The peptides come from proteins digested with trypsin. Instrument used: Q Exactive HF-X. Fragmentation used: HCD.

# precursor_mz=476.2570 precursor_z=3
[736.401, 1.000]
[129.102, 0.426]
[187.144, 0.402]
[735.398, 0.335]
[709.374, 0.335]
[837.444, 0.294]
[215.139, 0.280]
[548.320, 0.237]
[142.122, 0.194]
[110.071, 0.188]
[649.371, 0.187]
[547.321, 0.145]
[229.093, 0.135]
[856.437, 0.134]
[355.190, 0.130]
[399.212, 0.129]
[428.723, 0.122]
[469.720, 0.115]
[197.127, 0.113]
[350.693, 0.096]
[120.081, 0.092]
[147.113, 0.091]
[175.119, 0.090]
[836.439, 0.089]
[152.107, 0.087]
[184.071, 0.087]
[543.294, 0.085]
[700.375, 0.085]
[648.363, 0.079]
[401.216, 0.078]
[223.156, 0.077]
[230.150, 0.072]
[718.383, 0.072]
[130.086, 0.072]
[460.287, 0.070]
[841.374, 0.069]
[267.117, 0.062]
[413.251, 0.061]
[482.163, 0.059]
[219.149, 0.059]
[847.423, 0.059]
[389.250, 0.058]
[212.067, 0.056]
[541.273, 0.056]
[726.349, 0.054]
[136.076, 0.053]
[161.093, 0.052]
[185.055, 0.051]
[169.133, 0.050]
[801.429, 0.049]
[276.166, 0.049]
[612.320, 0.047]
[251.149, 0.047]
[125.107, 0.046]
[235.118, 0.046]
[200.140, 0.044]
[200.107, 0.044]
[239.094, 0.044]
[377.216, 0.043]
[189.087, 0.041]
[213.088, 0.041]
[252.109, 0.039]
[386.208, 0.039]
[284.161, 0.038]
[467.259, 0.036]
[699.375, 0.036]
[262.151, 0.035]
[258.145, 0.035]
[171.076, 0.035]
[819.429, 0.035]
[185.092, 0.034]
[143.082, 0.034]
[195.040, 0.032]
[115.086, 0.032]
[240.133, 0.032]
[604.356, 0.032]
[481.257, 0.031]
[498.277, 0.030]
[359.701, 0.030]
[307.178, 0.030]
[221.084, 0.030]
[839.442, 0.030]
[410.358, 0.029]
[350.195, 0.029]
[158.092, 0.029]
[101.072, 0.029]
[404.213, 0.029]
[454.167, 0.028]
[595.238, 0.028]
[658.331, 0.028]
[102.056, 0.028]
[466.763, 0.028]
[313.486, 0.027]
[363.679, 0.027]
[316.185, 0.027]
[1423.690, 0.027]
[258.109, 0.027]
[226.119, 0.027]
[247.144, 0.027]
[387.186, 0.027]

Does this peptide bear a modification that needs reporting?
None to report.

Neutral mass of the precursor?
Multiplying (m/z − 1.00728) by 3 gives a neutral mass of 1425.749 Da.

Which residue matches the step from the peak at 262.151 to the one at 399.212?
The gap is 137.061, which matches histidine (H), residue mass 137.059.

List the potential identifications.
1) NNITKFPNVHSR (high, 99%)

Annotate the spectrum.
110.071 → H immonium
120.081 → F immonium
158.092 → y1-NH3
175.119 → y1
200.107 → y3++
212.067 → b2-NH3
229.093 → b2
262.151 → y2
350.693 → b6-H2O++
355.190 → y6++
359.701 → b6++
377.216 → internal TKF
399.212 → y3
428.723 → y7++
481.257 → y4-NH3
498.277 → y4
543.294 → y9++
612.320 → y5
700.375 → b6-H2O
709.374 → y6
718.383 → b6
856.437 → y7
Probable co-eluting peptide: DDNHIPHLKQKLPDGQHQEK (5+, m/z 476.25): y1 147.113, y3 404.213, b4 482.163, y4 541.273, y6 726.349, y7 841.374